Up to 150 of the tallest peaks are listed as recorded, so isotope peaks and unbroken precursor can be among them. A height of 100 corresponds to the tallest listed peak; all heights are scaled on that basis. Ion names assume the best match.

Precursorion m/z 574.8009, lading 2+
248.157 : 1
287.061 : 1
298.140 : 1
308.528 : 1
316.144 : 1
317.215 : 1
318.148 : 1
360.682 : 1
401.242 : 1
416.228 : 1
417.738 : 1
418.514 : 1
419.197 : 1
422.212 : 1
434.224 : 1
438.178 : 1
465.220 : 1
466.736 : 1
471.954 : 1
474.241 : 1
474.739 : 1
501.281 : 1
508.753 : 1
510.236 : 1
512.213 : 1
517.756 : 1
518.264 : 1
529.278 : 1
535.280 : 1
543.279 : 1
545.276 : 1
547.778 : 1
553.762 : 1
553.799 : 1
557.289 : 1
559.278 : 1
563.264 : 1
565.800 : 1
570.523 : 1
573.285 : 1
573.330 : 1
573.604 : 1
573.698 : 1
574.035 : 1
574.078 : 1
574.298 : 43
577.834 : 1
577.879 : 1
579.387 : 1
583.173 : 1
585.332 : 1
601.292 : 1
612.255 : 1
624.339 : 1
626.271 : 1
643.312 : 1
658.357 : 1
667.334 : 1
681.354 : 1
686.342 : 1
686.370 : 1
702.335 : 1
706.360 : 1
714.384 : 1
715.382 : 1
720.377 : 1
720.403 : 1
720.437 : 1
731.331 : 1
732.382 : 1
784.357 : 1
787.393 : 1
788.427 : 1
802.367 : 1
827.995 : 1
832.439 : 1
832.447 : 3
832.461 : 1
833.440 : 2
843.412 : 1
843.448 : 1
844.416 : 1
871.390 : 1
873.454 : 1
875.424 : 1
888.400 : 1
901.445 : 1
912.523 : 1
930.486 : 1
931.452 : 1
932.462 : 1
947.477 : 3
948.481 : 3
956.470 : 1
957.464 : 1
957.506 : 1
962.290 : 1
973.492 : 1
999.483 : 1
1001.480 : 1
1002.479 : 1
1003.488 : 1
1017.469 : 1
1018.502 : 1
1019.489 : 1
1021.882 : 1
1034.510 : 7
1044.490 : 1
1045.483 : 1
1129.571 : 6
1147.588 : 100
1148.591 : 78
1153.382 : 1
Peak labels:
434.22	y4
714.38	b6
973.49	y9-H2O
565.80	prec-NH3 2+
715.38	b6 iso1
Best hit: RTISQQSAEK selected as M+1 0.40 or RTISQQ[Deamidated]SAEK 0.10
Neutral mass: 1147.587 Da (M+1 peak)

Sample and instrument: The sample analysed here came from Homo sapiens. Digestion was done with trypsin. Fragmentation by CID; spectra measured on timsTOF Pro.